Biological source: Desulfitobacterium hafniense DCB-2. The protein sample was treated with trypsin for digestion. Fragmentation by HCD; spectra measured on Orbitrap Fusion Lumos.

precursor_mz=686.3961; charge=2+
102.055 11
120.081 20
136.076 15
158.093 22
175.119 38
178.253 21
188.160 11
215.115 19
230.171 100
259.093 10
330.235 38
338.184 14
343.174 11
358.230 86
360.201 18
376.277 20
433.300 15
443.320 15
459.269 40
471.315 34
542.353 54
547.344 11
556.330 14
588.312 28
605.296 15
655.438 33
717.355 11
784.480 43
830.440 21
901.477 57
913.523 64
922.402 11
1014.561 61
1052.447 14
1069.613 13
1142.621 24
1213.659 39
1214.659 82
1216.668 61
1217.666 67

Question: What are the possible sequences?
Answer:
  (+229.16)-QIALEEVGAGR | very strong, 99%

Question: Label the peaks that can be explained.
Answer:
ion	m/z
immonium E	102.055
y1-NH3	158.093
y1	175.119
y2-NH3	215.115
intact tag	230.171
internal-EE	259.093
a1	330.235
y4-NH3	343.174
b1	358.230
y4	360.201
a2	443.320
y5	459.269
b2	471.315
b3	542.353
y6	588.312
b4	655.438
y7	717.355
b5	784.480
y8	830.440
y9	901.477
b6	913.523
y10	1014.561
b8	1069.613

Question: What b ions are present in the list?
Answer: b1, b2, b3, b4, b5, b6 and b8.